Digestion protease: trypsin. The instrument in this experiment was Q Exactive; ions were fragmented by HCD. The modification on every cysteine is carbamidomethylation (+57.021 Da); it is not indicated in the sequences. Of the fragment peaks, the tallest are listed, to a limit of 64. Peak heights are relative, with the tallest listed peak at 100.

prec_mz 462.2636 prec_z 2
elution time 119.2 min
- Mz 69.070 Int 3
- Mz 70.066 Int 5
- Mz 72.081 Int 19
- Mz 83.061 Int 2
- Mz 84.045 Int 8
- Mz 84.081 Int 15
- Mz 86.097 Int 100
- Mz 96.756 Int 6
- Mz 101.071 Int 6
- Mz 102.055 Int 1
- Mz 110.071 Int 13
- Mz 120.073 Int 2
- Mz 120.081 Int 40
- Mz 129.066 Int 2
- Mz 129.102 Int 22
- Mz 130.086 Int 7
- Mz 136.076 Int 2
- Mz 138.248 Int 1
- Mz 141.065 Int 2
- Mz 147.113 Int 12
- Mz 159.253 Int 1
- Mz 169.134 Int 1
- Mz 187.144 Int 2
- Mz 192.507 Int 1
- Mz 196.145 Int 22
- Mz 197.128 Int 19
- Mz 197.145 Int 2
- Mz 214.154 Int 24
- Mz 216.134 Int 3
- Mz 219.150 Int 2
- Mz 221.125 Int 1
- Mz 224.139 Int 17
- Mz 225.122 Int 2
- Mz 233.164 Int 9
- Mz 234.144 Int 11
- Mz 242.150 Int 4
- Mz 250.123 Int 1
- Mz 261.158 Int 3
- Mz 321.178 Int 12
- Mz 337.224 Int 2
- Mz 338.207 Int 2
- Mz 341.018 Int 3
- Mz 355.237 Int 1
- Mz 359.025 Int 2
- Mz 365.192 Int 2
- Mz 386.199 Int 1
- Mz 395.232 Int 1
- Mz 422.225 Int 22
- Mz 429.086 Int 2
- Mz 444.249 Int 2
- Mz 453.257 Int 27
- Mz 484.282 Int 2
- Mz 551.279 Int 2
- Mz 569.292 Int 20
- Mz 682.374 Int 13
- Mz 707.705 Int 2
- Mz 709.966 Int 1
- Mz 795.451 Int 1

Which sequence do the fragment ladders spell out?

With a charge of 2+, the precursor at m/z 462.2636 amounts to 922.513 Da as a neutral molecule.

The y ladder begins at 19.018 (water plus a proton) and is read from the C-terminus:
y1 147.113: +128.095 = K
y2 234.144: +87.031 = S
y3 321.178: +87.034 = S
y4 422.225: +101.047 = T
y5 569.292: +147.067 = F
y6 682.374: +113.082 = L/I
y7 795.451: +113.077 = L/I
From the last y ion up to MH+: 128.07 = Q

b ladder, read from the N-terminal end, beginning with a proton (1.007):
b2 242.150: +241.143 = perhaps L/I + Q (order unknown)
b3 355.237: +113.087 = L/I

Match: QLLFTSSK, calculated mass 922.512 Da. The ladders do not distinguish L from I.

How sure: 0.99
Matched peaks:
ion	m/z
imm. Q-NH3	84.045
imm. K-NH3	84.081
imm. L/I	86.097
a1	101.071
imm. F	120.081
y1-H2O	129.102
y1-NH3	130.086
y1	147.113
a2	214.154
y2-H2O	216.134
b2-H2O	224.139
b2-NH3	225.122
int LF-CO	233.164
y2	234.144
b2	242.150
int LF	261.158
y3	321.178
b3-H2O	337.224
b3-NH3	338.207
b3	355.237
y4	422.225
parent-H2O²⁺	453.257
y5-H2O	551.279
y5	569.292
y6	682.374
y7	795.451